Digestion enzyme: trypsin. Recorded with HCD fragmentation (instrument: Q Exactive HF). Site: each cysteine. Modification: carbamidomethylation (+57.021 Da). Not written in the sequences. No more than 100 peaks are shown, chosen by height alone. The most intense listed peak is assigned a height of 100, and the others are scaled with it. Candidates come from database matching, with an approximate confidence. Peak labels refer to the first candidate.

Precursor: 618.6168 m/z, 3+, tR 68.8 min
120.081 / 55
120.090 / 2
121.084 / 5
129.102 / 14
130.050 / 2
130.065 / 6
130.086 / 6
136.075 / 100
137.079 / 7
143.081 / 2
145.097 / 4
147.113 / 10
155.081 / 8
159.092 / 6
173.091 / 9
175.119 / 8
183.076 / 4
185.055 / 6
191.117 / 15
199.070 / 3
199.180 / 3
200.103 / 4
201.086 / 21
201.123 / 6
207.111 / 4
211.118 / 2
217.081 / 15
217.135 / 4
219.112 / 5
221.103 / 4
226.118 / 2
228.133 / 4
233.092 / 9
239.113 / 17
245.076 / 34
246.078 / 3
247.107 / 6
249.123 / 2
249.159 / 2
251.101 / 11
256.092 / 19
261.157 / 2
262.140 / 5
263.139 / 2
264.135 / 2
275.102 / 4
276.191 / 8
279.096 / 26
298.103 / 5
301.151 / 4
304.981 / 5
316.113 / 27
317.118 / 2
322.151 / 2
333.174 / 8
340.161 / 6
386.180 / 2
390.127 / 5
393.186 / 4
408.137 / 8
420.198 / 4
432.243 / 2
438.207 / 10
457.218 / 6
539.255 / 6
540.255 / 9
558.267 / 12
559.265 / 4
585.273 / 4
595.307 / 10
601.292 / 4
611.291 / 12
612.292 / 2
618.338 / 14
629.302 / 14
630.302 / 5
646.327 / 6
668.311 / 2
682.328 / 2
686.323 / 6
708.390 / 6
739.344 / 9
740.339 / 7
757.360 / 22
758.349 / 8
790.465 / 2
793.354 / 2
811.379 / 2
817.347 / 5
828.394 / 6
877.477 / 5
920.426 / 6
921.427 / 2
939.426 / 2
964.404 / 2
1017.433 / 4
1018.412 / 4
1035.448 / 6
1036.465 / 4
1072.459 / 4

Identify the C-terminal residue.
K, that is, lysine.

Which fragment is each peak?
y1 +K = 147.11, y2 +D = 262.14, y3 +A = 333.17, y4 +V = 432.24, y5 +Y = 595.31, y6 +I = 708.39, y12^2 = 740.34, y1-H2O = 129.10, y1-NH3 = 130.09, F immonium = 120.08, Y immonium = 136.08, F immonium iso1 = 121.08, Y immonium iso1 = 137.08

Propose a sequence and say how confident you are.
MDKYNFDTMIYVADK
ID confidence: 0.99

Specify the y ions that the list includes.
y1, y2, y3, y4, y5, y6 and y12.

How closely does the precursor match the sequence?
Error -4.8 ppm vs. calculated m/z 618.6198.

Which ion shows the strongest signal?
At m/z 136.075: Y immonium, corresponding to the immonium ion of tyrosine.